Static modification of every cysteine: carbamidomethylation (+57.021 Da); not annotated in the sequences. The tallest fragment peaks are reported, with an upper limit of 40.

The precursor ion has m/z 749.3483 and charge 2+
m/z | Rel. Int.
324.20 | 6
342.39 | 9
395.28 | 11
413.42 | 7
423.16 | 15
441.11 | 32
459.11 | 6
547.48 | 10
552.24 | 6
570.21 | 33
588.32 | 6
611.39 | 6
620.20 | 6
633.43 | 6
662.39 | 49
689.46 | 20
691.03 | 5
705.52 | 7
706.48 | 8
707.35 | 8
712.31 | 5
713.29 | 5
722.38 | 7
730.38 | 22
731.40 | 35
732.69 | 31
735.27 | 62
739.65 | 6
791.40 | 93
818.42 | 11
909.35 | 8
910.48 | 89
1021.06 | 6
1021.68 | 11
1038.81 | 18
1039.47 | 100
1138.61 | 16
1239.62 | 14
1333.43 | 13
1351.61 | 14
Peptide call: EETVELEDDEGVK[+6.0201] - more likely than not
Peak identities: 342.39 (b3-H2O), 441.11 (b4-H2O), 459.11 (b4), 570.21 (b5-H2O or y10^2), 588.32 (b5), 611.39 (y11-H2O^2), 620.20 (y11^2), 910.48 (y8), 1039.47 (y9), 1138.61 (y10), 1239.62 (y11), 1351.61 (y12-NH3)

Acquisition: This sample is of Saccharomyces cerevisiae origin. The study looks for older proteins that are asymmetrically kept by budding yeast mother cells during division. Cells were synchronized in G1 with alpha-factor mating pheromone, then grown through one cycle while newly made proteins were labelled with a stable isotope amino acid. Mother and daughter cells were then separated and analysed in three datasets, each split into fractions. Sample details: material: mother cells; treatment: alpha-factor synchronization; time: one cell cycle after G1 release; fraction: fraction 1. The protease used was trypsin. Note that the instrument was LTQ Orbitrap. Fragments were measured at unit resolution, so match them within 0.5 m/z.